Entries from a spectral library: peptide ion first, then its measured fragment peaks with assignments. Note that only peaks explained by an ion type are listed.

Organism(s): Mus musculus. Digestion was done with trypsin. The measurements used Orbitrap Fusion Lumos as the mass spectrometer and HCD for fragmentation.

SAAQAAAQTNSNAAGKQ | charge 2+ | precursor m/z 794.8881
<peaks>
1231.594	7932 y13
1160.562	9888 y12
1090.530	10000 y11 isotope
1089.528	8798 y11
1018.494	7320 y10
890.434	5148 y9
474.269	3255 y5
429.206	4544 b5
412.187	4455 b5-NH3
403.231	5695 y4
332.192	5522 y3
271.139	3571 internal AAQ
230.113	4391 b3
200.102	6215 internal AQ
186.122	2654 internal GK
159.076	5015 b2
147.075	3385 y1
</peaks>
Certainty: 99%

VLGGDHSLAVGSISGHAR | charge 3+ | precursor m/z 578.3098
<peaks>
1075.558	2572 b12-H2O
954.503	1699 y10
883.475	2043 y9
850.439	4070 b9
784.406	10000 y8
760.880	3765 y16^2
727.380	3203 y7
640.350	2358 y6
527.268	9847 y5
440.235	2774 y4
242.185	4461 a3
185.164	5463 a2
175.118	4488 y1
</peaks>
Certainty: 99%